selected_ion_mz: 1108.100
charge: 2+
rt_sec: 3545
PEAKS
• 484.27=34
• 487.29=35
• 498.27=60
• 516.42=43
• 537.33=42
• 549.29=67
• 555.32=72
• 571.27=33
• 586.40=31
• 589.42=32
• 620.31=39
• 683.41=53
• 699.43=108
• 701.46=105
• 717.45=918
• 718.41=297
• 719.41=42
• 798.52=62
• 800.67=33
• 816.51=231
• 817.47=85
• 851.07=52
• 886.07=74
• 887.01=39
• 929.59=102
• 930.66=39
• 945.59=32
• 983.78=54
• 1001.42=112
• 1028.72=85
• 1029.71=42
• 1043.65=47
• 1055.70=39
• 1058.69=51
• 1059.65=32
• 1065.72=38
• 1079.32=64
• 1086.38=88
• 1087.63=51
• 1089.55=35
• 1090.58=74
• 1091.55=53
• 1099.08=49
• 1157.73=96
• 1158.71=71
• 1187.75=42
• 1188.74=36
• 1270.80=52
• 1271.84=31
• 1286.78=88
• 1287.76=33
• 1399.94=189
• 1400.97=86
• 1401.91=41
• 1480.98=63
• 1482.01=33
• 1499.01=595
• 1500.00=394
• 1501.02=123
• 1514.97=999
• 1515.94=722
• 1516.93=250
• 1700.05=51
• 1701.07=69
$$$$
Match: TLTEAGKPFIEVIVPAGEESK
Confidence: almost certain
Alternatives: n/a
PTMs: none
Formula: C100H163N23O33
Calculated mass: 2214.1784 Da
Intensity explained: 80%
Cleavages seen: 12 of 20
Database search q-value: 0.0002
Measured neutral mass: 2214.185 Da
Residues whose order the peaks leave open: T1-L2, T3-E4, G6-K7, P8-F9, G17-K21
Annotated peaks: 498.27 [b5-H2O+] | 516.42 [b5+] | 549.29 [y5+] | 555.32 [b6-H2O+] | 620.31 [y6+] | 683.41 [b7-H2O+] | 699.43 [y7-H2O+] | 701.46 [b7+] | 717.45 [y7+] | 718.41 [y7+ iso1] | 816.51 [y8+] | 817.47 [y8+ iso1] | 886.07 [y17++] | 929.59 [y9+] | 930.66 [y9+ iso1] | 945.59 [b9+] | 1001.42 [y19++] | 1028.72 [y10+] | 1029.71 [y10+ iso1] | 1058.69 [b10+] | 1059.65 [b10+ iso1] | 1157.73 [y11+] | 1158.71 [y11+ iso1] | 1187.75 [b11+] | 1188.74 [b11+ iso1] | 1270.80 [y12+] | 1271.84 [y12+ iso1] | 1286.78 [b12+] | 1287.76 [b12+ iso1] | 1399.94 [b13+] | 1400.97 [b13+ iso1] | 1480.98 [b14-H2O+] | 1499.01 [b14+] | 1500.00 [b14+ iso1] | 1514.97 [y14+] | 1515.94 [y14+ iso1] | 1700.05 [y16+]

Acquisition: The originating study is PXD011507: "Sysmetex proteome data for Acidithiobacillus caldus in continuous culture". The sample was prepared from Acidithiobacillus caldus. Conditions of this sample: strain: DSM 8584; genome: GCF_000175575.2; setting: axenic continuous culture, 38 °C; medium: Mackintosh basal salt medium with 5 mM potassium tetrathionate, pH 2.0. Cleavage enzyme: trypsin. Acquired on LTQ Orbitrap Elite with CID. Fragment masses are of low resolution, good to about 0.5 m/z.